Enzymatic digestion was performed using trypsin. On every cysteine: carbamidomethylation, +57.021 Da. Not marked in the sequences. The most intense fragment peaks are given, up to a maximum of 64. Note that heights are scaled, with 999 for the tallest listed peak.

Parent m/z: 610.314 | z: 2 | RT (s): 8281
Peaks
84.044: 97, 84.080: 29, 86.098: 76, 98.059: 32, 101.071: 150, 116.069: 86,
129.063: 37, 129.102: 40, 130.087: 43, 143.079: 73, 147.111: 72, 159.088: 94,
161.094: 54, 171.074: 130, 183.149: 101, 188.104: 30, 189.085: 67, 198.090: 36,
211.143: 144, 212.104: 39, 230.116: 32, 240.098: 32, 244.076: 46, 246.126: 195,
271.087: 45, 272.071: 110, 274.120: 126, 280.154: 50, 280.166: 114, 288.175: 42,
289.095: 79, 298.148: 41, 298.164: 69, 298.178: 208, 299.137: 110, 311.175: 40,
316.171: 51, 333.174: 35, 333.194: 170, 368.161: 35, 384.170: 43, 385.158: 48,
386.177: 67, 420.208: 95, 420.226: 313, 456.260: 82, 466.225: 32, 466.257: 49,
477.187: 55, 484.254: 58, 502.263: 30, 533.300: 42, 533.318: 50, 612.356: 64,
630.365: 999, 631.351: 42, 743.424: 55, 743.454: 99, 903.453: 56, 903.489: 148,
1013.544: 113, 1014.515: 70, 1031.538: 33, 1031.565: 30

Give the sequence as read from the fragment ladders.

Neutral precursor mass: 1218.613 Da, from m/z 610.314 at charge 2+.

y ladder, starting at 19.018 for water plus a proton, read from the C-terminus:
y1 147.111: +128.093 = K
y2 333.194: +186.083 = W
y3 420.226: +87.032 = S
y4 533.300: +113.074 = L/I
y5 630.365: +97.065 = P
y6 743.454: +113.089 = L/I
y7 903.489: +160.035 = C(+57.02)
y8 1031.538: +128.049 = Q
Spacing between the final y ion and MH+: 188.08 = a gap, perhaps S + T

Start at 1.007 (a proton) and follow the b series from the N-terminus:
b2 189.085: +188.078 = a gap, perhaps G + M, or S + T
b4 477.187: +288.102 = a gap, perhaps C(+57.02) + Q

What the steps support is [gap 188.078]QCLPLSWK; they leave the rest open. L = Leu or Ile.

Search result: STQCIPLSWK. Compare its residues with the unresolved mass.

188.078: ST, 188.080 by calculation
Total: 1218.607 Da calculated, 1218.613 Da from the precursor.

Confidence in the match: secure, 99%
Explained peaks: y1 (147.111), y2 (333.194), y3 (420.226), y4 (533.300), y5 (630.365), y6 (743.454), y7 (903.489), y8 (1031.538), b2 (189.085), b4 (477.187), y1-H2O (129.102), y1-NH3 (130.087), y2-NH3 (316.171), y5-H2O (612.356), y8-H2O (1013.544), y8-NH3 (1014.515), b2-H2O (171.074), b3-H2O (299.137), a2 (161.094), internal IP-CO (183.149), internal IP (211.143), internal TQ-H2O (212.104), internal TQ (230.116), internal CI-CO (246.126), internal CI (274.120), internal PLS-H2O (280.166), internal QC (289.095), internal PLS (298.178), internal CIPL (484.254), imm. Q-NH3 (84.044), imm. K-NH3 (84.080), imm. L/I (86.098), imm. Q (101.071)